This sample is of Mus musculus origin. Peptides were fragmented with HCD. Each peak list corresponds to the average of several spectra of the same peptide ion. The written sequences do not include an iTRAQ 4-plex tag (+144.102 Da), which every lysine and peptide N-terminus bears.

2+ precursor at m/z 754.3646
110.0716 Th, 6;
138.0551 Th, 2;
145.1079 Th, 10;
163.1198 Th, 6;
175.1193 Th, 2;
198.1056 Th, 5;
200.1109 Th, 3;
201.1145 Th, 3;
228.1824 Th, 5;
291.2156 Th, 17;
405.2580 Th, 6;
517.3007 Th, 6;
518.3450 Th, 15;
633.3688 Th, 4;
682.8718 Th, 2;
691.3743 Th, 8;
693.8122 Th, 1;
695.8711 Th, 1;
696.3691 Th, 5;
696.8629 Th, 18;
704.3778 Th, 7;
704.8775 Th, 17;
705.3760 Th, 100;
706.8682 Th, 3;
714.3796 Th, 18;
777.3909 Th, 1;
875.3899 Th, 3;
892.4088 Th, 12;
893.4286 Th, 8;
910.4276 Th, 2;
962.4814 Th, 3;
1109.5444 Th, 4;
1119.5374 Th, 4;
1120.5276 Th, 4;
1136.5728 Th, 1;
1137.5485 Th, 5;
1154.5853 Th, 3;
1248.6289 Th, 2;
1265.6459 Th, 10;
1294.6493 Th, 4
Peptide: RFS[+79.9663]MEDLNK [99%]
Calculated monoisotopic mass: 1506.7146 Da; Explained intensity: 55%; Backbone bonds with an ion: 4 of 8; Taxon: Mus musculus
Interpreted peaks: 145.1079 whole tag; 291.2156 y1; 405.2580 y2; 517.3007 b3-H3PO4; 518.3450 y3; 633.3688 y4; 705.3760 p-H3PO4²⁺; 777.3909 b5-H3PO4; 892.4088 b6-H3PO4; 962.4814 y7-H3PO4; 1109.5444 y8-H3PO4; 1119.5374 b8-H3PO4; 1120.5276 b8-H3PO4 isotope